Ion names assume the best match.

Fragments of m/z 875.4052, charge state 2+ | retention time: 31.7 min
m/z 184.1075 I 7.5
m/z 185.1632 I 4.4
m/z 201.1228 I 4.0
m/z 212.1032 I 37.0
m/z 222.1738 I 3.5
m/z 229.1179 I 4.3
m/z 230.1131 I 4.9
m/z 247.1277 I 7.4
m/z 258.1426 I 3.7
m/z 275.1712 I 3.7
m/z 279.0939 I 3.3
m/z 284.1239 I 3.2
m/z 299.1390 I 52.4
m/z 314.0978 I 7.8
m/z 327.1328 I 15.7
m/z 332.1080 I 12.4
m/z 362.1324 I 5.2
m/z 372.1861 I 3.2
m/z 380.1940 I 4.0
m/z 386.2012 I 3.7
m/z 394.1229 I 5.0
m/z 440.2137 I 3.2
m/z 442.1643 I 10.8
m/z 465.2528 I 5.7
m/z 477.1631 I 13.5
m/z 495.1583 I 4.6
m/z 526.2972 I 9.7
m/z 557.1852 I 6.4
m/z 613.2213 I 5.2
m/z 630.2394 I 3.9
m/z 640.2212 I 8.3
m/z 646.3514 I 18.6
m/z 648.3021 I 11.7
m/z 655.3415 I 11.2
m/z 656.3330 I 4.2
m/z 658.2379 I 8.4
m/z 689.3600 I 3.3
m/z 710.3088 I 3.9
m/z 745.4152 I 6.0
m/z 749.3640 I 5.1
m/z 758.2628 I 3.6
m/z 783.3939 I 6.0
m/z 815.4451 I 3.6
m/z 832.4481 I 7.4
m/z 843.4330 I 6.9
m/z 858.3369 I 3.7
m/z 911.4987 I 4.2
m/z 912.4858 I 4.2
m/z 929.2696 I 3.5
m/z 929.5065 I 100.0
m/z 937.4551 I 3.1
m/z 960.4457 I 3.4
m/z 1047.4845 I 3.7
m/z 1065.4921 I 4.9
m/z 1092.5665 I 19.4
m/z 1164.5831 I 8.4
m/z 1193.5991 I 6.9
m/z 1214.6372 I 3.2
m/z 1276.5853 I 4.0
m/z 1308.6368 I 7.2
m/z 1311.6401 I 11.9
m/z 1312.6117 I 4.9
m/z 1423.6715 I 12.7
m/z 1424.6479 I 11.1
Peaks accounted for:
929.5065  y(7)
299.1390  a(2)
1092.5665  y(8)
646.3514  y(4)
327.1328  b(2)
1423.6715  y(11)
332.1080  internal DDT
655.3415  internal PSVK[GG]E
442.1643  b(3)
526.2972  internal PSVK[GG]
658.2379  b(5)
640.2212  b(5)-18
314.0978  internal DDT-18
832.4481  y(6)
1308.6368  y(10)
1193.5991  y(9)
557.1852  b(4)
745.4152  y(5)
783.3939  internal PSVK[GG]EQ
465.2528  y(7)^2
394.1229  internal YDD
912.4858  y(7)-17
911.4987  y(7)-18
630.2394  a(5)
386.2012  y(3)-18
258.1426  y(2)-17
275.1712  y(2)
372.1861  internal K[GG]E
Match: YYDDTYPSVK[GG]EQK (prob. 99%)
Elemental formula: C78H112N18O28
Mass error: +3.7 ppm
Explained intensity: 62%
From protein: Coatomer subunit zeta-1 (COPZ1, P61923)
Neutral mass: 1748.796 Da

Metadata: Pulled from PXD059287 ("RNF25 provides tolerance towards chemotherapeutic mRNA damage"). Sample origin: Homo sapiens. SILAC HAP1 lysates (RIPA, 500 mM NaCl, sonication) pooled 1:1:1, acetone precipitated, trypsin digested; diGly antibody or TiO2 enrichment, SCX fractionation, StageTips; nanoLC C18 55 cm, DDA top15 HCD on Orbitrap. Sample conditions: strain: HAP1; material: cells; dose: 5 µM; time: 4 hours; extract: diGly (ubiquitin remnant) peptide enrichment. For digestion, trypsin was used. Spectra were recorded on Q Exactive Plus using HCD fragmentation.